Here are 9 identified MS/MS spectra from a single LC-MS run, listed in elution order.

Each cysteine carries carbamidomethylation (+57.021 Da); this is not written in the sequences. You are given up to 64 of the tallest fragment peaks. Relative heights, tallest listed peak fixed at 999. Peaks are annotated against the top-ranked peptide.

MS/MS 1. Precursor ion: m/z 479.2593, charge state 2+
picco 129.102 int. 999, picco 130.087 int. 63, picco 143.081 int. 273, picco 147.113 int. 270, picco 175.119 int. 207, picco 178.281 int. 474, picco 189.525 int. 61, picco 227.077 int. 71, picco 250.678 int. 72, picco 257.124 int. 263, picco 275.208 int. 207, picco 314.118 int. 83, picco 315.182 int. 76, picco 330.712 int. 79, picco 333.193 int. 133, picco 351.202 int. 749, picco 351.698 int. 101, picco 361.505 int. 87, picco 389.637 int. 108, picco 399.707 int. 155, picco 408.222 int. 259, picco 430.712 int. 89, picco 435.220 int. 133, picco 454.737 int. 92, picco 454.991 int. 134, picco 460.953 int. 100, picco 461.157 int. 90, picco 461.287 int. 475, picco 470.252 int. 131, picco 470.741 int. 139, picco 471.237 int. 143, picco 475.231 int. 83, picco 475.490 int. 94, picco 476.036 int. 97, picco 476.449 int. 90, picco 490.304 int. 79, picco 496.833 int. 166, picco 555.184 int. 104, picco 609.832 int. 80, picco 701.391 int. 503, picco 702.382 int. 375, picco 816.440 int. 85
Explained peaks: 147.113 [y1], 701.391 [y7], 351.202 [y7++], 408.222 [y8++], 143.081 [b2], 257.124 [b3], 129.102 [y1-H2O], 130.087 [y1-NH3], 399.707 [y8-NH3++], 470.252 [prec-H2O++], 470.741 [prec-NH3++]
Rank 1: AANPNSGKAK (prob. 0.90)
Molecular formula: C39H68N14O14; Monoisotopic mass: 956.5039 Da; Mass error: +0.1 ppm; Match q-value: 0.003

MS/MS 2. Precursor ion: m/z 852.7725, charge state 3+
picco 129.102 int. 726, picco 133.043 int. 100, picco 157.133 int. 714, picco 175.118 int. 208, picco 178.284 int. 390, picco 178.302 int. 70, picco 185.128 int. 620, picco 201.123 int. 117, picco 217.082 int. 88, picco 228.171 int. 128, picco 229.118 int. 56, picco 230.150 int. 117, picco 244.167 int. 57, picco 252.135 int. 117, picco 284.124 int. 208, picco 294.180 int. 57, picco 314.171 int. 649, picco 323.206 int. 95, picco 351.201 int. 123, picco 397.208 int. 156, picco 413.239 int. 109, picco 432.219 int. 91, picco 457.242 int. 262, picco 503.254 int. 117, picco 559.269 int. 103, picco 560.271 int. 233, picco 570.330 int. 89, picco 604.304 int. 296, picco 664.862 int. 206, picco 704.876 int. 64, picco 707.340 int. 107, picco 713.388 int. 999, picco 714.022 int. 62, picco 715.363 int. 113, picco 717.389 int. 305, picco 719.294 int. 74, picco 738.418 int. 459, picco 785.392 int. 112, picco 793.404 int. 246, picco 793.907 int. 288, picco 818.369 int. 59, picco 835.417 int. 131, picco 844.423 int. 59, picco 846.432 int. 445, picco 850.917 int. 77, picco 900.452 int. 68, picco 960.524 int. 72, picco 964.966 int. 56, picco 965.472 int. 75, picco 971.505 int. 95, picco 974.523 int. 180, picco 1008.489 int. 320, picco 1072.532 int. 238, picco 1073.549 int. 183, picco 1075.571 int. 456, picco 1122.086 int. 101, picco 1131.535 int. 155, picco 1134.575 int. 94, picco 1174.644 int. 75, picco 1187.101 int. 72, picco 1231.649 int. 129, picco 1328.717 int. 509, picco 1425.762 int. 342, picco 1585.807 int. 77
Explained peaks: 175.118 [y1], 432.219 [y4], 503.254 [y5], 252.135 [y5++], 604.304 [y6], 717.389 [y7], 846.432 [y8], 974.523 [y9], 1075.571 [y10], 1174.644 [y11], 1328.717 [y13], 664.862 [y13++], 1425.762 [y14], 713.388 [y14++], 1585.807 [y15], 793.404 [y15++], 850.917 [y16++], 900.452 [y17++], 964.966 [y18++], 1008.489 [y19++], 1072.532 [y20++], 185.128 [b2], 314.171 [b3], 413.239 [b4], 971.505 [b9], 1131.535 [b10], 704.876 [y14-NH3++], 157.133 [a2], 201.123 [int. VT], 217.082 [int. SE], 228.171 [int. VK], 229.118 [int. EV], 230.150 [int. TK], 351.201 [int. PPGV], 133.043 [Imm-C(cam)], 793.907 [y15++ 13C], 965.472 [y18++ 13C]
Rank 1: AIEVKSEVDCPPGVTKEITAGAER (prob. 0.99)
Molecular formula: C108H182N30O39S; Monoisotopic mass: 2555.2901 Da; Mass error: +2.2 ppm; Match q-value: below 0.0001

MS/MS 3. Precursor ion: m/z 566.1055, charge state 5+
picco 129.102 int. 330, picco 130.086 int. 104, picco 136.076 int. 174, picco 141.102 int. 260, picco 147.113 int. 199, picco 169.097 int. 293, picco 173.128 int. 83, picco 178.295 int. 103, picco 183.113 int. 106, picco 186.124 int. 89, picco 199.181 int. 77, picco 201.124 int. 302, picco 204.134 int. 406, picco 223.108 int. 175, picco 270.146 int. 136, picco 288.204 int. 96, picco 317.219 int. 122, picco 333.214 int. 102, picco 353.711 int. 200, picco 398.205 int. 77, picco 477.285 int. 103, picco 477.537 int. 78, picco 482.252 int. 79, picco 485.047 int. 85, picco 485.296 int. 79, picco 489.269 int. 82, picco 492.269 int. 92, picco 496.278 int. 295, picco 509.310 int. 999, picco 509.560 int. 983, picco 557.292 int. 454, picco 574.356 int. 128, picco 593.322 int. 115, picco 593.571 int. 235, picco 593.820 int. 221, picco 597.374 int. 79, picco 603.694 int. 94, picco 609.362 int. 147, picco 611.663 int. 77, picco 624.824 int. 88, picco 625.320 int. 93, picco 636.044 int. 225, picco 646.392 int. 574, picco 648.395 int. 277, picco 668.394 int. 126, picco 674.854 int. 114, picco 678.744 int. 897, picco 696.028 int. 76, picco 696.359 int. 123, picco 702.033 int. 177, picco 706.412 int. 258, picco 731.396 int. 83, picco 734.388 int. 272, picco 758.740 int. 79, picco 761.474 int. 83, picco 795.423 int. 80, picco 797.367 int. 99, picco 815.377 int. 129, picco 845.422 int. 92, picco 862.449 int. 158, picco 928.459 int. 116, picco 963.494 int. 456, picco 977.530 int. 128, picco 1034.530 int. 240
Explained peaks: 147.113 [y1], 333.214 [y3], 496.278 [y4], 609.362 [y5], 706.412 [y6], 353.711 [y6++], 977.530 [y9], 489.269 [y9++], 674.854 [y12++], 731.396 [y13++], 129.102 [y1-H2O], 130.086 [y1-NH3], 624.824 [b11-H2O++], 625.320 [b11-NH3++], 795.423 [b14-NH3++], 136.076 [Imm-Y]
Rank 1: QSLIESSHRVEVLQKDPSSPLYSVK (prob. 0.90)
Molecular formula: C124H204N34O41; Monoisotopic mass: 2825.4923 Da; Mass error: -0.4 ppm; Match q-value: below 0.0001

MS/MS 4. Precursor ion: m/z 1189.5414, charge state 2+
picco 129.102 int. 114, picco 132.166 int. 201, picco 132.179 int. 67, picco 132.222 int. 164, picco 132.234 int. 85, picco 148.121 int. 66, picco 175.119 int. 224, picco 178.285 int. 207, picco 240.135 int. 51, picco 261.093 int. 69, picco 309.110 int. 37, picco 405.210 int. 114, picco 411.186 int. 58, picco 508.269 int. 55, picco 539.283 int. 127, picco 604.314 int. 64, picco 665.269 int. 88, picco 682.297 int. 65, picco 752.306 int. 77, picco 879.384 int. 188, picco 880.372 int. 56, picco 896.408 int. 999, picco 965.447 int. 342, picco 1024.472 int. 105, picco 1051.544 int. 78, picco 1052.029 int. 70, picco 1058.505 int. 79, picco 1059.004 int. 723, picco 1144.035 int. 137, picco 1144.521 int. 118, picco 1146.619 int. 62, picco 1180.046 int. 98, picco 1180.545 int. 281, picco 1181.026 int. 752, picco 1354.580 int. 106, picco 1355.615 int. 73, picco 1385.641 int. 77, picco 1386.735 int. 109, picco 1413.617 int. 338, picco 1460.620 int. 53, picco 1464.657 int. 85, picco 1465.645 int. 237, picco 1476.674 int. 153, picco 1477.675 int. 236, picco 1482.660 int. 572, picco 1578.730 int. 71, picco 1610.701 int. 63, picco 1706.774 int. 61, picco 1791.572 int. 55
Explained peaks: 175.119 [y1], 682.297 [y5], 965.447 [y8], 1482.660 [y12], 508.269 [b4], 896.408 [b7], 1024.472 [b8], 1413.617 [b11], 665.269 [y5-NH3], 752.306 [y6-NH3], 1464.657 [y12-H2O], 1465.645 [y12-NH3], 604.314 [b5-NH3], 879.384 [b7-NH3], 1180.545 [prec-H2O++], 1181.026 [prec-NH3++]
Rank 1: RGFFICDQPYEPVSPYSCR (prob. 0.90)
Molecular formula: C106H152N28O31S2; Monoisotopic mass: 2377.0620 Da; Mass error: +2.6 ppm; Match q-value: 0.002

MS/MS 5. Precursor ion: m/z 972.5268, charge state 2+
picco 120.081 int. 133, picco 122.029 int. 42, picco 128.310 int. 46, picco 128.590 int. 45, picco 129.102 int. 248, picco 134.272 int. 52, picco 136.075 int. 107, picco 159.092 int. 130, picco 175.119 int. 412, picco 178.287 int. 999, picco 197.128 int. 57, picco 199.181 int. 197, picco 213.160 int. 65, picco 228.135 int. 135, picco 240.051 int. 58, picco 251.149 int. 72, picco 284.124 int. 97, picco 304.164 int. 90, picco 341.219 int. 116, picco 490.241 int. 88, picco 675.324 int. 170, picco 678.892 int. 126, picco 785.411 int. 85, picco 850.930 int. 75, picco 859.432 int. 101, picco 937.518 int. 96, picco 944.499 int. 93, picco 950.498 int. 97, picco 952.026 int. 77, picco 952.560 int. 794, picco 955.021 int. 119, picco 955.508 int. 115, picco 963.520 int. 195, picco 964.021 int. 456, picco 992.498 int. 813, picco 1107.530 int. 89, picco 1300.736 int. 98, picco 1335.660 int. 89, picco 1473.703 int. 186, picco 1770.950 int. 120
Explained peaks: 175.119 [y1], 304.164 [y2], 490.241 [y3], 675.324 [y5], 992.498 [y8], 1107.530 [y9], 859.432 [y16++], 341.219 [b4], 952.560 [b10], 1473.703 [y13-NH3], 850.930 [y16-NH3++], 199.181 [a2], 963.520 [prec-H2O++], 964.021 [prec-NH3++], 228.135 [int. LGG], 120.081 [Imm-F], 159.092 [Imm-W]
Rank 1: LLGGLGGRLDGFLGQWER (prob. 0.90)
Molecular formula: C88H138N26O24; Monoisotopic mass: 1943.0377 Da; Mass error: +0.7 ppm; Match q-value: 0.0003

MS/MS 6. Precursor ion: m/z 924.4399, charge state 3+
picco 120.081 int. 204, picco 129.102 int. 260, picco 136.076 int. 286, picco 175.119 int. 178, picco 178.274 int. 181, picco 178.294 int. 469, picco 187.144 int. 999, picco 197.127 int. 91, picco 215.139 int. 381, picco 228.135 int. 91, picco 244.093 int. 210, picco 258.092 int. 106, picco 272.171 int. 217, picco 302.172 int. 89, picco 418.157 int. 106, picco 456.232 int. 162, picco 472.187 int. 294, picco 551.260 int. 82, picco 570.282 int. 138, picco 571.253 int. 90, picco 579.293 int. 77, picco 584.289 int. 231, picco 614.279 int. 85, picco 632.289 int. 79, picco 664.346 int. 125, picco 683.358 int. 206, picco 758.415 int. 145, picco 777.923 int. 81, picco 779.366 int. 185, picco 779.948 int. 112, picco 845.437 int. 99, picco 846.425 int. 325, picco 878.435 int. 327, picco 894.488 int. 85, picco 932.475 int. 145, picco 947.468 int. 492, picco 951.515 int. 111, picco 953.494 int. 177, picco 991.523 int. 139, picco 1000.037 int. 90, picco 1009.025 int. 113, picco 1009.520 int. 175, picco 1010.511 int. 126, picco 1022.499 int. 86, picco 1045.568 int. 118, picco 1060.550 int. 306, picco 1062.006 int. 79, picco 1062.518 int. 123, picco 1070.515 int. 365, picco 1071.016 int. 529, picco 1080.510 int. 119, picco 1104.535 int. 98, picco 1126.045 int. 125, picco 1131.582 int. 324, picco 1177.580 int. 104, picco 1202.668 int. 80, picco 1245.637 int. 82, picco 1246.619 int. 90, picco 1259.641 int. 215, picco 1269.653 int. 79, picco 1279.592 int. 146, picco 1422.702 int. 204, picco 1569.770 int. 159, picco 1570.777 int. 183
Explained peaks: 175.119 [y1], 456.232 [y4], 584.289 [y5], 683.358 [y6], 846.425 [y7], 947.468 [y8], 1060.550 [y9], 1131.582 [y10], 1259.641 [y11], 1422.702 [y12], 1569.770 [y13], 1070.515 [y18++], 215.139 [b2], 302.172 [b3], 632.289 [b6], 1062.006 [y18-NH3++], 1126.045 [y19-NH3++], 197.127 [b2-H2O], 614.279 [b6-H2O], 187.144 [a2], 228.135 [int. VQ], 244.093 [int. DQ], 258.092 [int. PC], 418.157 [int. SSDQ], 472.187 [int. PCVD], 571.253 [int. PCVDV], 120.081 [Imm-F], 136.076 [Imm-Y], 1071.016 [y18++ 13C], 1570.777 [y13 13C]
Rank 1: TISSDQPCVDVFYQALTYVQSGHR (prob. 0.99)
Molecular formula: C121H183N33O40S; Monoisotopic mass: 2770.3021 Da; Mass error: -1.5 ppm; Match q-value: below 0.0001

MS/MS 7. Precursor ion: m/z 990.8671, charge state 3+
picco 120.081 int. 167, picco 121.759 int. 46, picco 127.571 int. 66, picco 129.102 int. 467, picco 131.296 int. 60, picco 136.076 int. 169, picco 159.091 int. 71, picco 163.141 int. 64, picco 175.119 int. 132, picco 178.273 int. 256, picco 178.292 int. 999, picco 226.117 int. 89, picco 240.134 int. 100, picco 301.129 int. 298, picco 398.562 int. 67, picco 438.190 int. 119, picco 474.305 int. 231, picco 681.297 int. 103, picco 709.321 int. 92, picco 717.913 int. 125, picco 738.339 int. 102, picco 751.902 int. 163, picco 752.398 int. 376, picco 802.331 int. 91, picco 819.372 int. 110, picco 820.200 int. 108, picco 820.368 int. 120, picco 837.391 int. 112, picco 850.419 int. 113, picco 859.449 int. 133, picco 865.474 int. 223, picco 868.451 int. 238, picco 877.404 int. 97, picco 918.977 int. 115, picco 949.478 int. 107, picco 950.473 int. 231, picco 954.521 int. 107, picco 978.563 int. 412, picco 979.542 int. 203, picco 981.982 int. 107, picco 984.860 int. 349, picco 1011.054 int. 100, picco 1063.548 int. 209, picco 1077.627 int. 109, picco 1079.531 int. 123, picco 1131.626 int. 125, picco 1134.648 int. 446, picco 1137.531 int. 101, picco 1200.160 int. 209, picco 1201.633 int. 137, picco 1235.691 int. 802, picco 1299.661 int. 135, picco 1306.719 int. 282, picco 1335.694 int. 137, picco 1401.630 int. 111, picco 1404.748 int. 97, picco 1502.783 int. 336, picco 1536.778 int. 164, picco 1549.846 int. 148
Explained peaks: 175.119 [y1], 474.305 [y4], 752.398 [y6], 865.474 [y7], 978.563 [y8], 1077.627 [y9], 1134.648 [y10], 1235.691 [y11], 1306.719 [y12], 717.913 [y13++], 1549.846 [y14], 954.521 [y18++], 1011.054 [y19++], 1131.626 [y21++], 1200.160 [y22++], 709.321 [b7], 837.391 [b8], 950.473 [b9], 1063.548 [b10], 1536.778 [b15], 868.451 [b17++], 918.977 [b18++], 819.372 [b8-H2O], 820.368 [b8-NH3], 859.449 [b17-H2O++], 984.860 [prec-H2O+++], 136.076 [Imm-Y]
Rank 1: EAATQAHQILGSTIDKATGVLLYDLVSR (prob. 0.99)
Molecular formula: C130H216N36O43; Monoisotopic mass: 2969.5822 Da; Mass error: -0.9 ppm; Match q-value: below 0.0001

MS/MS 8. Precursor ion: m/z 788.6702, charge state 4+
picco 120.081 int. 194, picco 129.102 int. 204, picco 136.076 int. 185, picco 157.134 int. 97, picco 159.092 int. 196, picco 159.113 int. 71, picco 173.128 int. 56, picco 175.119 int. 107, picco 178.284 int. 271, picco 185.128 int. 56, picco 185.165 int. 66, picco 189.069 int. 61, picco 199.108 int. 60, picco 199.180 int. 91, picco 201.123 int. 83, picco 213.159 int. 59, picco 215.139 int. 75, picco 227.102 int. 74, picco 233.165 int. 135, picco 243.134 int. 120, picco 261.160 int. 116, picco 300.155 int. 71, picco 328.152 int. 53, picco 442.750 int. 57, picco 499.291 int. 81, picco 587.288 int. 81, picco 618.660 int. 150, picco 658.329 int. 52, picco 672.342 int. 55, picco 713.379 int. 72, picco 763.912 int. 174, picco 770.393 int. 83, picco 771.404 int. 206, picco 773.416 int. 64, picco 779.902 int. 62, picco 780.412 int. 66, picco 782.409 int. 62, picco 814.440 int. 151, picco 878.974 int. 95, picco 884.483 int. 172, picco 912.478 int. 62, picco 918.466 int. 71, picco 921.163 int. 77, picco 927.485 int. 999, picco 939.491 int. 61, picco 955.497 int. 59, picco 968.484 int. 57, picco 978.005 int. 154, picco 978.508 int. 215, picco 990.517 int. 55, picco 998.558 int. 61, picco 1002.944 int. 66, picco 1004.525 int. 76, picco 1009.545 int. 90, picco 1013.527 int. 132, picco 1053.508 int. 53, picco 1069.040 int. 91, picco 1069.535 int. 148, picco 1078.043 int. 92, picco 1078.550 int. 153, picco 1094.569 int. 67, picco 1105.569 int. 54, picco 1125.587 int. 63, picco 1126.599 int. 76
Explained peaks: 175.119 [y1], 763.912 [y14++], 814.440 [y15++], 927.485 [y17++], 618.660 [y17+++], 978.005 [y18++], 1013.527 [y19++], 1078.043 [y20++], 189.069 [b2], 587.288 [b6], 771.404 [b8], 884.483 [b9], 1126.599 [b11], 918.466 [y17-H2O++], 1004.525 [y19-H2O++], 1069.040 [y20-H2O++], 1069.535 [y20-NH3++], 1125.587 [y21-H2O++], 157.134 [int. IA-CO], 173.128 [int. SL-CO], 185.128 [int. IA], 185.165 [int. VI-CO], 199.108 [int. TP], 201.123 [int. SL], 213.159 [int. VI], 215.139 [int. LE-CO], 227.102 [int. PE], 243.134 [int. LE], 300.155 [int. VEA], 328.152 [int. TPE], 978.508 [y18++ 13C], 1078.550 [y20++ 13C]
Rank 1: MGVEAVIALLEATPETPACVVSLRGNQAVR (prob. 0.90)
Molecular formula: C135H231N39O43S2; Monoisotopic mass: 3150.6529 Da; Mass error: -0.4 ppm; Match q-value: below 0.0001

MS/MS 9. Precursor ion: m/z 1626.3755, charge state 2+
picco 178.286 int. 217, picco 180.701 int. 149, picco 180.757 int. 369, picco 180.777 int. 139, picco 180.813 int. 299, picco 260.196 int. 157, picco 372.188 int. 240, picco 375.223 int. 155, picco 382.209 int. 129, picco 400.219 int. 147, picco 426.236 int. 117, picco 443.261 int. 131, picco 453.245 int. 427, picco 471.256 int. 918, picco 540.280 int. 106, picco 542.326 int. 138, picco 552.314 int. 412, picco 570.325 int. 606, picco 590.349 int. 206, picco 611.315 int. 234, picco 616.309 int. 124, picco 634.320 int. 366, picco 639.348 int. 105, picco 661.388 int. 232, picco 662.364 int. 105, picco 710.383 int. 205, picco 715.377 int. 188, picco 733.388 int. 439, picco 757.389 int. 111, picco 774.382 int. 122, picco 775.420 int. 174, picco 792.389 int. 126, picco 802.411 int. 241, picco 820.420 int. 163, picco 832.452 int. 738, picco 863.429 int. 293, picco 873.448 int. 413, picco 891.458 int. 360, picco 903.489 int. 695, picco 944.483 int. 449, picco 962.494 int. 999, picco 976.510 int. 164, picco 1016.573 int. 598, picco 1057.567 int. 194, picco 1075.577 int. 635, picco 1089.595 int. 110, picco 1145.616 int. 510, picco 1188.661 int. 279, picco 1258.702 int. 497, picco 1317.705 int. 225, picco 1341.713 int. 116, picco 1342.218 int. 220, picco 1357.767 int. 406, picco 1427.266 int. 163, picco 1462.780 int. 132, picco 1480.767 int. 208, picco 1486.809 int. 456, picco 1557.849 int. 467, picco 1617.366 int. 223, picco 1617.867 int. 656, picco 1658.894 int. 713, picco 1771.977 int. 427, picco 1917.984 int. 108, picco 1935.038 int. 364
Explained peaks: 260.196 [y2], 375.223 [y3], 590.349 [y5], 661.388 [y6], 832.452 [y8], 903.489 [y9], 1016.573 [y10], 1145.616 [y11], 1258.702 [y12], 1357.767 [y13], 1486.809 [y14], 1557.849 [y15], 1658.894 [y16], 1771.977 [y17], 1935.038 [y18], 1341.713 [y25++], 400.219 [b5], 471.256 [b6], 570.325 [b7], 733.388 [b8], 820.420 [b9], 891.458 [b10], 962.494 [b11], 1075.577 [b12], 1188.661 [b13], 1317.705 [b14], 1480.767 [b15], 382.209 [b5-H2O], 453.245 [b6-H2O], 552.314 [b7-H2O], 715.377 [b8-H2O], 802.411 [b9-H2O], 873.448 [b10-H2O], 944.483 [b11-H2O], 1057.567 [b12-H2O], 443.261 [a6], 542.326 [a7], 1617.366 [prec-H2O++], 1617.867 [prec-NH3++], 1342.218 [y25++ 13C]
Rank 1: VGATAAVYSAAILEYLTAEVLELAGNASKDLK (prob. 0.98)
Molecular formula: C146H239N35O48; Monoisotopic mass: 3250.7337 Da; Mass error: +0.9 ppm; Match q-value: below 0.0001

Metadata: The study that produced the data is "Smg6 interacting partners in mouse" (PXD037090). Sampled organism(s): Mus musculus. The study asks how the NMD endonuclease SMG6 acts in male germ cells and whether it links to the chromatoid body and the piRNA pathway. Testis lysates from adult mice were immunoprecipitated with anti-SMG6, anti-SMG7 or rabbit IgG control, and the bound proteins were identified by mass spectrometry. The sample: material: chromatoid body from testis; genotype: control (Smg6 floxed, Ngn3-Cre negative); extract: DDX4 immunoprecipitation (chromatoid body isolation). Peptides were produced with trypsin as the protease. Run on LTQ Orbitrap Elite, fragmented with HCD.